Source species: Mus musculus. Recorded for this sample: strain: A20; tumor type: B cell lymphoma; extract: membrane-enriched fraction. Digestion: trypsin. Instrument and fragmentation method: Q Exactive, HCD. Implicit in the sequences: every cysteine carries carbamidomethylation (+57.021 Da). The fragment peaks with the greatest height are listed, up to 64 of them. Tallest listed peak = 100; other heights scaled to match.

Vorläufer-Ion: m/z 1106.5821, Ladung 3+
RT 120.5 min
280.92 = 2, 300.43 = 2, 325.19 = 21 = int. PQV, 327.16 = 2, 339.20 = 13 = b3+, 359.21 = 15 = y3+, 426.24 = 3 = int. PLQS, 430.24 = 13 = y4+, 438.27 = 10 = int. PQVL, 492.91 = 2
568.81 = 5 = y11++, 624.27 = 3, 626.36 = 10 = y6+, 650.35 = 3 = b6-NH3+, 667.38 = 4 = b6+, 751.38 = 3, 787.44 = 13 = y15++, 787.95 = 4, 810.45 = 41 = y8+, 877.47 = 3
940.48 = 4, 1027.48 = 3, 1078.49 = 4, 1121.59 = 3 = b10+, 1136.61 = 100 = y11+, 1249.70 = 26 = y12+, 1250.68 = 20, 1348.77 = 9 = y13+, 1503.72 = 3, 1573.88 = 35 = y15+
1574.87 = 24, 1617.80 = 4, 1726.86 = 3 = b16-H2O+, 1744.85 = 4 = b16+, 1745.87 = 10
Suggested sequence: QIPLQSPDLEFGSGFQPQVLPTQPSPVAPSR [fairly high, 90%]
Modifications: none
Elemental formula: C150H233N39O46
Error: +4.6 ppm
Cleavages seen: 11 of 30
Protein match: ER membrane protein complex subunit 1 (Emc1, Q8C7X2)
Protein's organism: Mus musculus
Precursor neutral mass: 3316.724 Da
Order not shown by the fragments: Q1-P3, L4-S6, P7-E10, F11-Q16, P17-Q18, P21-Q23, P24-S25, P26-V27, P29-R31